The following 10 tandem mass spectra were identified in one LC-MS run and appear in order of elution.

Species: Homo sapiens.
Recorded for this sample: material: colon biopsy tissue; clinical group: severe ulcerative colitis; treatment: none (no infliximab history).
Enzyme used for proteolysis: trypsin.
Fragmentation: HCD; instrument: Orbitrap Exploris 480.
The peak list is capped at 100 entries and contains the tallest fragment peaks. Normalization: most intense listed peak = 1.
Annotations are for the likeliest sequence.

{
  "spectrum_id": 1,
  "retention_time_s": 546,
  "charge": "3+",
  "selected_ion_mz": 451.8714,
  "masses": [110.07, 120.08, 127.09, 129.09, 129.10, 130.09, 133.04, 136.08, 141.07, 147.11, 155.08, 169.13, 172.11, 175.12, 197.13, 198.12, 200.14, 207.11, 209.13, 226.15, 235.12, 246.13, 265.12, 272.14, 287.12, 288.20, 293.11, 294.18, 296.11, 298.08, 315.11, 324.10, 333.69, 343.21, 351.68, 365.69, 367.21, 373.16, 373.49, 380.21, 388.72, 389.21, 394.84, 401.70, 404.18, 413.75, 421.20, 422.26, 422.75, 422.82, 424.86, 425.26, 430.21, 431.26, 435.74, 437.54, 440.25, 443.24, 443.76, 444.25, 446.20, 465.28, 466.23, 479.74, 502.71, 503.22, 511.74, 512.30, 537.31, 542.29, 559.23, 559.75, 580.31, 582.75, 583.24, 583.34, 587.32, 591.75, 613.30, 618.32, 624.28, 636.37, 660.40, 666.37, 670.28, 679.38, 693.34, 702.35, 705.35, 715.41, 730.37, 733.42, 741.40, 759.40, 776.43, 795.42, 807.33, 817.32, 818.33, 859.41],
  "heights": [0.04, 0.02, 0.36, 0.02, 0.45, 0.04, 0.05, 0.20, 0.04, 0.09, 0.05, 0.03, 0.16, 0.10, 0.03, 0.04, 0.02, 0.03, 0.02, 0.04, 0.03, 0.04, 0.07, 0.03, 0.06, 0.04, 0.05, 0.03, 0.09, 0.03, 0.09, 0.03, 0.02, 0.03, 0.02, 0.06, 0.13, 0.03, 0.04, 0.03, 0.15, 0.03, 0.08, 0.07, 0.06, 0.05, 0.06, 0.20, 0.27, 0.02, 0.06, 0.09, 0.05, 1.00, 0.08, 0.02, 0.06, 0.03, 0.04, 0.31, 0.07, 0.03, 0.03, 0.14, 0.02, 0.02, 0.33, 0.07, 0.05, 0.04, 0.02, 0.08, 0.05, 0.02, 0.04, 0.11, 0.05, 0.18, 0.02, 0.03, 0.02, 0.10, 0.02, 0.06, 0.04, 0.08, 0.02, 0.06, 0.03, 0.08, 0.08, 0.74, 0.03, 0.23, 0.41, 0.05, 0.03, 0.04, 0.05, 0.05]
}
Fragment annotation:
175.12 y1 +R
288.20 y2 +L
425.26 y3 +H
512.30 y4 +S
583.34 y5 +A
730.37 y6 +M[+15.9949]
365.69 y6(2+)
859.41 y7 +E
430.21 y7(2+)
511.74 y8(2+) +Y
591.75 y9(2+) +C[+57.0215]
394.84 y9(3+)
666.37 y6-CH4SO
333.69 y6-CH4SO(2+)
795.42 y7-CH4SO
421.20 y7-H2O(2+)
479.74 y8-CH4SO(2+)
503.22 y8-NH3(2+)
559.75 y9-CH4SO(2+)
582.75 y9-H2O(2+)
583.24 y9-NH3(2+)
315.11 b2-NH3
446.20 p-NH3(3+)
110.07 Imm-H
133.04 Imm-C(cam)
136.08 Imm-Y
Matches:
#1 K[+43.0058]C[+57.0215]YEM[+15.9949]ASHLR (confidence 0.90)
Theoretical neutral mass: 1352.5965 Da; Error: -3.1 ppm; Bond coverage: 9 of 9; Neutral mass: 1352.592 Da

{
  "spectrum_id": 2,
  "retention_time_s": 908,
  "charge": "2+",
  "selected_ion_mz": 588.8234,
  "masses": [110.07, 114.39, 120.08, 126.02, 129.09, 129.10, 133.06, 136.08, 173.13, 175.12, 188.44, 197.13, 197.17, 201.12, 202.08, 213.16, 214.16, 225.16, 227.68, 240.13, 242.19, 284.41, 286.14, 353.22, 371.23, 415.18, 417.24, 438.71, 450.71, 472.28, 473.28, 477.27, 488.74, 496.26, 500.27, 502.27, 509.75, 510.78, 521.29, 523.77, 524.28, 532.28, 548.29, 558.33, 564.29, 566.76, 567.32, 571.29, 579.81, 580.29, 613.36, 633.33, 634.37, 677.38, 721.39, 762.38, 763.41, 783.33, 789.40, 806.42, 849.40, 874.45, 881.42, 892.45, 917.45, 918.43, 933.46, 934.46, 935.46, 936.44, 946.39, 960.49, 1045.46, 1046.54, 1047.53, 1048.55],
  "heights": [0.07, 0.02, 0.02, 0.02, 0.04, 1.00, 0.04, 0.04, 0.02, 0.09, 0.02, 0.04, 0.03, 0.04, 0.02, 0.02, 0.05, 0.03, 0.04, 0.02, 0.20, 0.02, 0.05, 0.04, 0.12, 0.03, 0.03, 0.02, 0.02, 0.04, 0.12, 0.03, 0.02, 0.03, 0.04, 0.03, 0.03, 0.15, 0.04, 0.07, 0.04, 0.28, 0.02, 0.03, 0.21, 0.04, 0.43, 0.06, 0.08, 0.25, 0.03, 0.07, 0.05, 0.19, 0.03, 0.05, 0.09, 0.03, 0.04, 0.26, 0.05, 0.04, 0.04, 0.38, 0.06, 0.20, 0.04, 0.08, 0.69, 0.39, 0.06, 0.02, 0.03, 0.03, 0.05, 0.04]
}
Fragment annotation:
175.12 y1 +R
477.27 y3 +K[+43.0058]M
564.29 y4 +S
677.38 y5 +I
806.42 y6 +E
935.46 y7 +E
532.28 y8(2+) +K
242.19 b2 +LK
371.23 b3 +E
500.27 b4 +E
613.36 b5 +I
789.40 y6-NH3
917.45 y7-H2O
918.43 y7-NH3
1046.54 y8-NH3
523.77 y8-NH3(2+)
225.16 b2-NH3
353.22 b3-H2O
Matches:
#1 LKEEISK[+43.0058]MR (confidence 0.90)
Theoretical neutral mass: 1175.6332 Da; Error: -0.8 ppm; Bond coverage: 7 of 8; Neutral mass: 1175.632 Da

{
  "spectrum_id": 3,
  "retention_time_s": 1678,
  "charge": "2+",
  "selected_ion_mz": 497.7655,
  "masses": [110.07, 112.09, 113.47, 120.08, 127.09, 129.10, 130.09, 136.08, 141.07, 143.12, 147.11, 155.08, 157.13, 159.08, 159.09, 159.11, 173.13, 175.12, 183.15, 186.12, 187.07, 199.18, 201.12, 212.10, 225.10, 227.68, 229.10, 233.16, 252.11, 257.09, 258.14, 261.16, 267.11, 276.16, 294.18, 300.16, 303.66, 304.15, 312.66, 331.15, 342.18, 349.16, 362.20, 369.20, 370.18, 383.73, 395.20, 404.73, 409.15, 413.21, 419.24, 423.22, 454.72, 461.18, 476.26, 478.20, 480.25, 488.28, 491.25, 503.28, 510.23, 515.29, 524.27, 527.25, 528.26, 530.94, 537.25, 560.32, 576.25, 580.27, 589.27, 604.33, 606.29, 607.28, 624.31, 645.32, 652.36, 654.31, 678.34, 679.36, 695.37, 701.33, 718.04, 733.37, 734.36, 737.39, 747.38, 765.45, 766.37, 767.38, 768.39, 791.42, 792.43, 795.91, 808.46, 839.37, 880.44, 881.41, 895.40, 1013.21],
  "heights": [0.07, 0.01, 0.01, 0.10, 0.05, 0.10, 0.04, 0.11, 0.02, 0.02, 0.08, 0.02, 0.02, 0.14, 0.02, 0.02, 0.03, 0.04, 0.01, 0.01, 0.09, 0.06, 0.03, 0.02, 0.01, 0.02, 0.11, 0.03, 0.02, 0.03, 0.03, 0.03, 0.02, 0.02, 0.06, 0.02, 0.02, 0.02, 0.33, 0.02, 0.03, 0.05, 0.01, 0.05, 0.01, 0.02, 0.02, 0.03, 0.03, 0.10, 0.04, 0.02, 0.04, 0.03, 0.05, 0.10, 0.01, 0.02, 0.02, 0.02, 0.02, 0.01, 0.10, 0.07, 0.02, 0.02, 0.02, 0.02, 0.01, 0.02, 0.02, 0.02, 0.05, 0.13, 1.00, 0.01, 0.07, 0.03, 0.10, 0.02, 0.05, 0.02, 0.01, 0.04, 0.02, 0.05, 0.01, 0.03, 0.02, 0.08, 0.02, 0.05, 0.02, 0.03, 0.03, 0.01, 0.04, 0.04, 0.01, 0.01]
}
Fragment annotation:
147.11 y1 +K
294.18 y2 +F
423.22 y3 +E
524.27 y4 +T
695.37 y5 +K[+43.0058]
808.46 y6 +L
404.73 y6(2+)
187.07 b2 +DA
300.16 b3 +L
701.33 b6 +K[+43.0058]TE
129.10 y1-H2O
130.09 y1-NH3
678.34 y5-NH3
791.42 y6-NH3
159.08 a2
120.08 Imm-F
Matches:
#1 DALK[+43.0058]TEFK (confidence 0.90)
Theoretical neutral mass: 993.5131 Da; Error: +3.4 ppm; Bond coverage: 6 of 7; Neutral mass: 993.516 Da

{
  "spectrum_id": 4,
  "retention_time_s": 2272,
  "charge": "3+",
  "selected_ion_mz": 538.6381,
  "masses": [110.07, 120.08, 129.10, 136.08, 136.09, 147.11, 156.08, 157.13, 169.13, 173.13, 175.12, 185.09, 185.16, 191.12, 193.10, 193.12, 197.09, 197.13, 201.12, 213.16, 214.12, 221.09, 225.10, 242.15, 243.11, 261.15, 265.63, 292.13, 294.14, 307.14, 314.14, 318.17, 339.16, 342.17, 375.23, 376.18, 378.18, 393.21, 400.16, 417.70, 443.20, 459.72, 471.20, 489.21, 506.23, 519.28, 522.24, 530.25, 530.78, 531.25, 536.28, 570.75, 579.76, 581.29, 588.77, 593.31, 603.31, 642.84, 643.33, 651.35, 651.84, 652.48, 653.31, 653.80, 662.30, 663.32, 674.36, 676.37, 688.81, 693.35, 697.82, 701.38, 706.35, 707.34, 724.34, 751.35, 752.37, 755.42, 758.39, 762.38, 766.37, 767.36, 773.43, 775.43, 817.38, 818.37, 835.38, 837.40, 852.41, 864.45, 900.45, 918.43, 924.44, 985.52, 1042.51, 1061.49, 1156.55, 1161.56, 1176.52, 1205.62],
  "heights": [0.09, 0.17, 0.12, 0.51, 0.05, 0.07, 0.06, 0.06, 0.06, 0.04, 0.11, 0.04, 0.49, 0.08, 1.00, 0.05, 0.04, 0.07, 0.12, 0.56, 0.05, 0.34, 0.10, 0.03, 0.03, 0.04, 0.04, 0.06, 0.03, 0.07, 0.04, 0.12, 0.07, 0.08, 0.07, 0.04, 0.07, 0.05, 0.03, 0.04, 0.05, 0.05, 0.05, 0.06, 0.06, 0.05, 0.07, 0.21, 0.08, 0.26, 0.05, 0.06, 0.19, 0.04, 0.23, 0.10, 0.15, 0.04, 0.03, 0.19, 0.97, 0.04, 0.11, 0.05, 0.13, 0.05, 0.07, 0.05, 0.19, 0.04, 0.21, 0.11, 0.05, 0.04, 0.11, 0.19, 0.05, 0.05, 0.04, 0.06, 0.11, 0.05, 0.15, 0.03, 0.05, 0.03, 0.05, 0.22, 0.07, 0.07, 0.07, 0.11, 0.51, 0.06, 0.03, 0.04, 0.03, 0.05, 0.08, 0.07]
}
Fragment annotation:
147.11 y1 +K
261.15 y2 +N
318.17 y3 +G
530.25 y5 +PD
265.63 y5(2+)
519.28 y10(2+)
1205.62 y12 +PA
603.31 y12(2+)
651.84 y13(2+) +P
701.38 y14(2+) +V
213.16 b2 +VL
129.10 y1-H2O
642.84 y13-H2O(2+)
643.33 y13-NH3(2+)
185.16 a2
110.07 Imm-H
Matches:
#1 VLVPPAHGTLVPDGNK (confidence 0.99)
Theoretical neutral mass: 1612.8937 Da; Error: -0.8 ppm; Bond coverage: 8 of 15; Neutral mass: 1612.892 Da

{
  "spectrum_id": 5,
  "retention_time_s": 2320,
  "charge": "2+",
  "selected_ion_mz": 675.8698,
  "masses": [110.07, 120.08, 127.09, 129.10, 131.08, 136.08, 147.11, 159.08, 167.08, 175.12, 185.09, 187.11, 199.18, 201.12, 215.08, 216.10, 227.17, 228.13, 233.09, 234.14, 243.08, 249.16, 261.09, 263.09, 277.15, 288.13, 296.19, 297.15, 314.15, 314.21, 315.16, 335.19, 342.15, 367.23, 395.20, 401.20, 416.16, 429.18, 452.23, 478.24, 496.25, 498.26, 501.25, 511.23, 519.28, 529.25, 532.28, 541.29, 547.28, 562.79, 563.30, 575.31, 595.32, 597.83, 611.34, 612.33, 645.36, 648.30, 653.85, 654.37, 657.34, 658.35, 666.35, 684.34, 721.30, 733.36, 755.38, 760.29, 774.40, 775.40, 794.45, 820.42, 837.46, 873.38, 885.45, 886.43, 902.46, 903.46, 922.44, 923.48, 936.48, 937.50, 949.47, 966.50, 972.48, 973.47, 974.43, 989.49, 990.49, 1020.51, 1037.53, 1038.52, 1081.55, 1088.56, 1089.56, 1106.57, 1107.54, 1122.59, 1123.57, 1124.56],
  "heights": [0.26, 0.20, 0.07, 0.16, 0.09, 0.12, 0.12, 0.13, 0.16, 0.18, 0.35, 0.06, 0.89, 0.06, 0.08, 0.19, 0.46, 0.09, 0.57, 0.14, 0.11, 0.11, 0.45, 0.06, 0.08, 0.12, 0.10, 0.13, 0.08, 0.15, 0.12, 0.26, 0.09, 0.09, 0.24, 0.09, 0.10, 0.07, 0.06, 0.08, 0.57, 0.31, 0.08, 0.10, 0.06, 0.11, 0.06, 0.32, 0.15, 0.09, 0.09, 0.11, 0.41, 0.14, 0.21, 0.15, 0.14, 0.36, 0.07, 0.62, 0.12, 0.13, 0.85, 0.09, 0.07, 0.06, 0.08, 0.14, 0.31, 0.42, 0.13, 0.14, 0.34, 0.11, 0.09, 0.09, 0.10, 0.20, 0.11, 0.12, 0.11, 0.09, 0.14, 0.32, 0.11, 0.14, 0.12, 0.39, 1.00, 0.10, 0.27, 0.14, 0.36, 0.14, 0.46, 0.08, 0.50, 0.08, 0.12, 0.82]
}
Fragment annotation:
175.12 y1 +R
395.20 y3 +GY
496.25 y4 +T
595.32 y5 +V
666.35 y6 +A
837.46 y7 +K[+43.0058]
966.50 y8 +E
1037.53 y9 +A
519.28 y9(2+)
1124.56 y10 +S
562.79 y10(2+)
227.17 b2 +LL
314.21 b3 +S
478.24 y4-H2O
820.42 y7-NH3
949.47 y8-NH3
1020.51 y9-NH3
1107.54 y10-NH3
296.19 b3-H2O
367.23 b4-H2O
199.18 a2
401.20 int LSAE
136.08 Imm-Y
Matches:
#1 LLSAEK[+43.0058]AVTGYR (confidence 0.90)
Theoretical neutral mass: 1349.7303 Da; Error: -3.9 ppm; Bond coverage: 9 of 11; Neutral mass: 1349.725 Da

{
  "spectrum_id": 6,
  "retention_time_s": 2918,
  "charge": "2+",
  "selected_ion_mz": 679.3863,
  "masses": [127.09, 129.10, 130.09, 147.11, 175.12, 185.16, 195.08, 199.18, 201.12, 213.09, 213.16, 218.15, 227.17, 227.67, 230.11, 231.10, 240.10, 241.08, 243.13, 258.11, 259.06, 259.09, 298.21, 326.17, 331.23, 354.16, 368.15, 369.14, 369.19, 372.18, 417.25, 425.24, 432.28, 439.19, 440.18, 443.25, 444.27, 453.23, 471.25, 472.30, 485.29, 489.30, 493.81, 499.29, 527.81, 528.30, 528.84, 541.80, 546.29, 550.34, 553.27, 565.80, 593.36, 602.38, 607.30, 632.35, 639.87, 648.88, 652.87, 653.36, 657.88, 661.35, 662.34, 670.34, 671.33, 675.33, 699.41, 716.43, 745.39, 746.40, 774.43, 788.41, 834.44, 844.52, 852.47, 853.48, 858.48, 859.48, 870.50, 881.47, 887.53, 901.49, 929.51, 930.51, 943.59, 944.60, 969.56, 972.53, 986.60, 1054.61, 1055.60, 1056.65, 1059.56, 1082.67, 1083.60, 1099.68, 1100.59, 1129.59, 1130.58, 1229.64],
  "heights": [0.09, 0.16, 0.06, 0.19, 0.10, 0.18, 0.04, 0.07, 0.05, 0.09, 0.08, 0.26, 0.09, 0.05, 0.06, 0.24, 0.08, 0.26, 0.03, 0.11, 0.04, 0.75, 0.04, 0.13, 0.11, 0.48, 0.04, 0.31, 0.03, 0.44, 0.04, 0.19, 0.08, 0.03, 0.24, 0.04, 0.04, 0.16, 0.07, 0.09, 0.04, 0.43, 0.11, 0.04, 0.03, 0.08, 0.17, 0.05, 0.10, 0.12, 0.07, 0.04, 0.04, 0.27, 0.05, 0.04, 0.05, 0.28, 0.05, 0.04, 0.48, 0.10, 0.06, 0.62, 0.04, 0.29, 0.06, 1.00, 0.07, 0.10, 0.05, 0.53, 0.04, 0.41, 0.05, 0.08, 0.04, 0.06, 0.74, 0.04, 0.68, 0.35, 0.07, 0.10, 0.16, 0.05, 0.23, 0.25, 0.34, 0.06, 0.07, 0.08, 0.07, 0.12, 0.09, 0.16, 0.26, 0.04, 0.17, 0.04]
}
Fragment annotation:
147.11 y1 +K
218.15 y2 +A
331.23 y3 +I
432.28 y4 +T
489.30 y5 +G
602.38 y6 +L
716.43 y7 +N
887.53 y8 +K[+43.0058]
444.27 y8(2+)
986.60 y9 +V
493.81 y9(2+)
1099.68 y10 +L
550.34 y10(2+)
259.09 b2 +EE
372.18 b3 +L
471.25 b4 +V
129.10 y1-H2O
130.09 y1-NH3
201.12 y2-NH3
699.41 y7-NH3
870.50 y8-NH3
969.56 y9-NH3
485.29 y9-NH3(2+)
1082.67 y10-NH3
241.08 b2-H2O
354.16 b3-H2O
453.23 b4-H2O
231.10 a2
443.25 a4
185.16 int LV-CO
213.16 int LV
243.13 int EL
Matches:
#1 EELVK[+43.0058]NLGTIAK (confidence 0.90)
Theoretical neutral mass: 1356.7613 Da; Error: -2.4 ppm; Bond coverage: 10 of 11; Neutral mass: 1356.758 Da

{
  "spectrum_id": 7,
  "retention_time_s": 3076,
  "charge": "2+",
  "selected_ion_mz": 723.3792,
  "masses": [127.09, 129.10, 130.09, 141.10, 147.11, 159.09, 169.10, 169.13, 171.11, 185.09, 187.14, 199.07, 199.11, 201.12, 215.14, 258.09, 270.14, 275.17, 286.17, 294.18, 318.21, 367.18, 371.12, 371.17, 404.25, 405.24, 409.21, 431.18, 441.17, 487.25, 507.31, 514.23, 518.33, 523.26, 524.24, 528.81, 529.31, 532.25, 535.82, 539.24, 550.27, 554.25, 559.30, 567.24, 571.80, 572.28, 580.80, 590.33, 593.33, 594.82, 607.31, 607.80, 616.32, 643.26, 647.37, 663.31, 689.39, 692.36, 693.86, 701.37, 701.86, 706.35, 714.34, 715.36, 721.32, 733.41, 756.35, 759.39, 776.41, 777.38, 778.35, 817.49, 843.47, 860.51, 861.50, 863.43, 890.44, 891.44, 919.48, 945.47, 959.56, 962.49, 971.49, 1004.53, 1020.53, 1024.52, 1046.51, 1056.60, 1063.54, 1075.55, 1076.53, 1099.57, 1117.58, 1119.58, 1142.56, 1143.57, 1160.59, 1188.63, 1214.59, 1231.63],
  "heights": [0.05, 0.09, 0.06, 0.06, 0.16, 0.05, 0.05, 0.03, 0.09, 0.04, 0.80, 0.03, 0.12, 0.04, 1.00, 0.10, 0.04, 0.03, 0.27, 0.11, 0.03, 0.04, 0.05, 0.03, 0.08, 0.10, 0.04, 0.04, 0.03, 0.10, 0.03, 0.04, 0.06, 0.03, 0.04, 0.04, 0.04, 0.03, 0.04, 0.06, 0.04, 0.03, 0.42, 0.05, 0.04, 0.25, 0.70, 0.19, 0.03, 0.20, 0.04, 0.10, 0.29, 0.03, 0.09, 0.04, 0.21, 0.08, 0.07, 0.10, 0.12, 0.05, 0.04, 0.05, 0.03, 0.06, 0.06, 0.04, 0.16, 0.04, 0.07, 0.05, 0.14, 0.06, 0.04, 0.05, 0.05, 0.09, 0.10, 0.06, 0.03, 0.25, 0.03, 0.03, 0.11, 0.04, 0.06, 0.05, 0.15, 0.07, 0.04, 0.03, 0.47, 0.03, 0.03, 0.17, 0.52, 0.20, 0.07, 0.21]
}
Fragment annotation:
147.11 y1 +K
318.21 y2 +K[+43.0058]
405.24 y3 +S
518.33 y4 +L
647.37 y5 +E
776.41 y6 +E
962.49 y7 +W
1063.54 y8 +T
1160.59 y9 +P
580.80 y9(2+)
1231.63 y10 +A
616.32 y10(2+)
215.14 b2 +TL
286.17 b3 +A
129.10 y1-H2O
130.09 y1-NH3
759.39 y6-NH3
945.47 y7-NH3
1046.51 y8-NH3
523.26 y8-H2O(2+)
1143.57 y9-NH3
571.80 y9-H2O(2+)
572.28 y9-NH3(2+)
1214.59 y10-NH3
607.31 y10-H2O(2+)
607.80 y10-NH3(2+)
187.14 a2
141.10 int AP-CO
169.10 int AP
171.11 int PT-CO
199.11 int PT
201.12 int LS
270.14 int APT
514.23 int PTWE
643.26 int PTWEE
756.35 int PTWEEL
159.09 Imm-W
Matches:
#1 TLAPTWEELSK[+43.0058]K (confidence 0.90)
Theoretical neutral mass: 1444.7562 Da; Error: -8.5 ppm; Bond coverage: 10 of 11; Neutral mass: 1444.744 Da

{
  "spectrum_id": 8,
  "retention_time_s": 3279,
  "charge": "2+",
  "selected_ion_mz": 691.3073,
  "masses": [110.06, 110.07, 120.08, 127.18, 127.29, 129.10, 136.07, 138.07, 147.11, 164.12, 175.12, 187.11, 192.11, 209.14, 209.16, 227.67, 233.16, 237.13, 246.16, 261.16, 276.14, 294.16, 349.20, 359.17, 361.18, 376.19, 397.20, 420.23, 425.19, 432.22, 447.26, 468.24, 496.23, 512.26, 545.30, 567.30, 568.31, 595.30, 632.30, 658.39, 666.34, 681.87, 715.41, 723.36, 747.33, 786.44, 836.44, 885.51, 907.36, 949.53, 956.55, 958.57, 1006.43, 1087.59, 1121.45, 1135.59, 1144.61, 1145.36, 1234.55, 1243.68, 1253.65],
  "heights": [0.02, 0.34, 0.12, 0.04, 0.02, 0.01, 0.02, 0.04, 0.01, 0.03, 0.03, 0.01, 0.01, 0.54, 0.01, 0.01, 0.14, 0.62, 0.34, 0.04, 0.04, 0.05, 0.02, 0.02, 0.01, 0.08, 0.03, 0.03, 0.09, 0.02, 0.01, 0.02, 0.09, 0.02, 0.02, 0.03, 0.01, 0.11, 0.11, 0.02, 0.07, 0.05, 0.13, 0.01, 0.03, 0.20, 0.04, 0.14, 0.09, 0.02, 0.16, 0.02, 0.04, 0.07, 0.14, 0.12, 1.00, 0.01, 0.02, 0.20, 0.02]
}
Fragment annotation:
147.11 y1 +K
420.23 y3 +WS
632.30 y5 +PD
747.33 y6 +D
907.36 y7 +C[+57.0215]
1006.43 y8 +V
1121.45 y9 +D
1234.55 y10 +L
261.16 b2 +FL
376.19 b3 +D
129.10 y1-H2O
233.16 a2
120.08 Imm-F
Matches:
#1 FLDVC[+57.0215]DPDWSK (confidence 0.90)
Theoretical neutral mass: 1380.6020 Da; Error: -1.4 ppm; Bond coverage: 8 of 10; Neutral mass: 1380.600 Da

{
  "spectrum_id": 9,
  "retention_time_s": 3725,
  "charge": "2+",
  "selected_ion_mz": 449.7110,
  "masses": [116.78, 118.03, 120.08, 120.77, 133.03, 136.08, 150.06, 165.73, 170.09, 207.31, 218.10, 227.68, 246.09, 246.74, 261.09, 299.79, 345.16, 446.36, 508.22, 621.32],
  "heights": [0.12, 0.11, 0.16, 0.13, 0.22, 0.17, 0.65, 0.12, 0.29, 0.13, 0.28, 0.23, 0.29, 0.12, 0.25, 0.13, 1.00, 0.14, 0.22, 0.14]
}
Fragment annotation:
150.06 y1 +M
345.16 b3 +MVN
508.22 b4 +Y
621.32 b5 +I
261.09 y2-NH3
136.08 Imm-Y
Matches:
#1 MVNYIQM (confidence 0.90)
Theoretical neutral mass: 897.4088 Da; Error: -1.6 ppm; Bond coverage: 4 of 6; Neutral mass: 897.407 Da

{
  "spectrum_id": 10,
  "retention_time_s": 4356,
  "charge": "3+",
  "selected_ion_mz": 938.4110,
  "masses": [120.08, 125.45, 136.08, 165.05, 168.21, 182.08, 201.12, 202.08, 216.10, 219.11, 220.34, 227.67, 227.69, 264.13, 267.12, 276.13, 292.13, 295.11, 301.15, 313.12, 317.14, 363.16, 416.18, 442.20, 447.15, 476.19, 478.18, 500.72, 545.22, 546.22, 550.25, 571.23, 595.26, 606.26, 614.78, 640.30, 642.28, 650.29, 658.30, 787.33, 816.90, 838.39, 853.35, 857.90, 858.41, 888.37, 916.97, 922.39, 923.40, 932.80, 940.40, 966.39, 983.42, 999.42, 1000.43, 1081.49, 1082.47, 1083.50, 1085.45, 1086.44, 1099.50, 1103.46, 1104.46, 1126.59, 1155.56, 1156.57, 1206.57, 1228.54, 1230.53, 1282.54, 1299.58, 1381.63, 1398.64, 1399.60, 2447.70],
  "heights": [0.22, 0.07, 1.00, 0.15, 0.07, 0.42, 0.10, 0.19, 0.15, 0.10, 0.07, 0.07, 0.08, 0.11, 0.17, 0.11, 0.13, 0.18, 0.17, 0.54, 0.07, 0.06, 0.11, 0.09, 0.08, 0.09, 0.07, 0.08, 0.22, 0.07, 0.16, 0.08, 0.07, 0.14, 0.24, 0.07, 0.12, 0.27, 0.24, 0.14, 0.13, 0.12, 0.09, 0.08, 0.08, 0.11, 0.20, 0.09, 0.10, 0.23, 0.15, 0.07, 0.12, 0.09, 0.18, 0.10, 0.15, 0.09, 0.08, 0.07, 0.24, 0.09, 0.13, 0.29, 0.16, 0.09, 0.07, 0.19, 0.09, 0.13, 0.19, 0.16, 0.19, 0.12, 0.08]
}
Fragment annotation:
182.08 y1 +Y
313.12 y2 +M
476.19 y3 +Y
202.08 b2 +NS
301.15 b3 +V
416.18 b4 +D
545.22 b5 +E
658.30 b6 +L
1000.43 b9 +NNN
1099.50 b10 +V
1228.54 b11 +E
1299.58 b12 +A
1398.64 b13 +V
295.11 y2-H2O
640.30 b6-H2O
983.42 b9-NH3
1081.49 b10-H2O
1082.47 b10-NH3
1282.54 b12-NH3
1381.63 b13-NH3
216.10 int SQ
264.13 int QY-CO
276.13 int FQ
292.13 int QY
317.14 int SQT
363.16 int SFQ
120.08 Imm-F
136.08 Imm-Y
Matches:
#1 NSVDELNNNVEAVSQTSSSSFQYMY (confidence 0.99)
Theoretical neutral mass: 2812.2134 Da; Error: -0.8 ppm; Bond coverage: 13 of 24; Neutral mass: 2812.211 Da